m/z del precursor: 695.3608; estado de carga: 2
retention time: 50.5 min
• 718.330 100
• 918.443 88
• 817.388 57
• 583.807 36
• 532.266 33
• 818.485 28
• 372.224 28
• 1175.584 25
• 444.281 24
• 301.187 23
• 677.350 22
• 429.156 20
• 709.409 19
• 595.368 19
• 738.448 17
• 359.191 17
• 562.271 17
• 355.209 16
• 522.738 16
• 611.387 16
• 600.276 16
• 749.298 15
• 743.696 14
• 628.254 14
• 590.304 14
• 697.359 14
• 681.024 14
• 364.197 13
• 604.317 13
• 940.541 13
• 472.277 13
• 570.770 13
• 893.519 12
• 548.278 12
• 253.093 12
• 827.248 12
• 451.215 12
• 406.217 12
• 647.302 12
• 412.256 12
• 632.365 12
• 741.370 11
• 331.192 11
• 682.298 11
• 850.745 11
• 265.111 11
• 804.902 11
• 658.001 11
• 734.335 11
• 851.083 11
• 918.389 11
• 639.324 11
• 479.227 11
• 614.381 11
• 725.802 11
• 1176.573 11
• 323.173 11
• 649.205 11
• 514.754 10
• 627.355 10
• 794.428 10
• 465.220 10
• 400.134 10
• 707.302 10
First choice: LTSGLTVADWNGR
Match probability: 0.99
PTMs: none
Chemical formula: C60H96N18O20
Calculated monoisotopic mass: 1388.7048 Da
Share of listed intensity explained: 33%
Cleavages seen: 7 of 12
Precursor neutral mass: 1388.707 Da
Matched peaks:
• 718.330 100 [y6]
• 918.443 88 [y8]
• 817.388 57 [y7]
• 583.807 36 [?]
• 532.266 33 [y4]
• 818.485 28 [?]
• 372.224 28 [?]
• 1175.584 25 [y11]
• 444.281 24 [a5]
• 301.187 23 [?]
• 677.350 22 [?]
• 429.156 20 [?]
• 709.409 19 [?]
• 595.368 19 [?]
• 738.448 17 [?]
• 359.191 17 [b4]
• 562.271 17 [?]
• 355.209 16 [?]
• 522.738 16 [?]
• 611.387 16 [?]
• 600.276 16 [?]
• 749.298 15 [?]
• 743.696 14 [?]
• 628.254 14 [?]
• 590.304 14 [?]
• 697.359 14 [?]
• 681.024 14 [?]
• 364.197 13 [?]
• 604.317 13 [?]
• 940.541 13 [?]
• 472.277 13 [b5]
• 570.770 13 [?]
• 893.519 12 [?]
• 548.278 12 [?]
• 253.093 12 [?]
• 827.248 12 [?]
• 451.215 12 [y8-NH3 2+]
• 406.217 12 [?]
• 647.302 12 [y5]
• 412.256 12 [?]
• 632.365 12 [?]
• 741.370 11 [?]
• 331.192 11 [?]
• 682.298 11 [?]
• 850.745 11 [?]
• 265.111 11 [?]
• 804.902 11 [?]
• 658.001 11 [?]
• 734.335 11 [?]
• 851.083 11 [?]
• 918.389 11 [?]
• 639.324 11 [?]
• 479.227 11 [?]
• 614.381 11 [?]
• 725.802 11 [?]
• 1176.573 11 [?]
• 323.173 11 [?]
• 649.205 11 [?]
• 514.754 10 [?]
• 627.355 10 [?]
• 794.428 10 [?]
• 465.220 10 [?]
• 400.134 10 [?]
• 707.302 10 [?]

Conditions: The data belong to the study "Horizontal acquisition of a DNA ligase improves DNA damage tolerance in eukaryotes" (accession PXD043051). In terms of species, the sample is from Adineta vaga. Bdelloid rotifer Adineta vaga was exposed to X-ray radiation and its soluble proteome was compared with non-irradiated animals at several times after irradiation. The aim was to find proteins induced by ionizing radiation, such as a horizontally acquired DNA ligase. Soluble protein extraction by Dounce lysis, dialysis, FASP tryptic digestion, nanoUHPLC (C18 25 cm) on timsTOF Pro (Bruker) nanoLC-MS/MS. Conditions of this sample: material: whole animal soluble protein extract. Peptides were generated by digestion with trypsin. Measured on timsTOF Pro.